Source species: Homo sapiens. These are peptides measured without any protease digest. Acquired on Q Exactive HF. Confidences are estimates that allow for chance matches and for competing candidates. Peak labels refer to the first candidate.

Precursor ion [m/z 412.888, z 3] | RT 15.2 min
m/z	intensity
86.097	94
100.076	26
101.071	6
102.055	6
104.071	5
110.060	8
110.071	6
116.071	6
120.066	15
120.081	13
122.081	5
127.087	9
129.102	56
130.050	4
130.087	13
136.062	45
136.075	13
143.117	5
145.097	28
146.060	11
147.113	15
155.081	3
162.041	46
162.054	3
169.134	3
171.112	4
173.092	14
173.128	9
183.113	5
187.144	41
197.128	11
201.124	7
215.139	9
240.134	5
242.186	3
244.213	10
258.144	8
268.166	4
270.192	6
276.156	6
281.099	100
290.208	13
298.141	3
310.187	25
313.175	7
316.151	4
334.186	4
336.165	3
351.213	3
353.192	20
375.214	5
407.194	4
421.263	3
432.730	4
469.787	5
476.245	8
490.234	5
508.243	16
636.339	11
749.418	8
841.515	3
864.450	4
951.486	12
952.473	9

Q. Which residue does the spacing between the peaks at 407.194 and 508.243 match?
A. The difference is 101.049, which corresponds to threonine (T), residue mass 101.048.

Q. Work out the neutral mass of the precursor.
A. Take the m/z, subtract 1.00728, multiply what remains by 3, and you get 1235.642 Da.

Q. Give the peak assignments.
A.
y1	147.11
y2	276.16
y3	407.19
y4	508.24
y5	636.34
y6	749.42
y6^2	375.21
y7	864.45
y7^2	432.73
y8	951.49
y8^2	476.25
b2	173.09
y1-H2O	129.10
y1-NH3	130.09
y2-H2O	258.14
y4-H2O	490.23
b2-H2O	155.08
b3-H2O	268.17
a2	145.10
int LSD-H2O	298.14
int LSD	316.15
Imm-L/I	86.10
Imm-E	102.06

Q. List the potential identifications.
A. ATLSDLKTMEK
Confidence: 99%

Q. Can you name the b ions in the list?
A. b2.

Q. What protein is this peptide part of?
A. Telomerase protein component 1 (TEP1, Q99973), residues 83 to 93.

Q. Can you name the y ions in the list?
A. y1, y2, y3, y4, y5, y6, y7 and y8.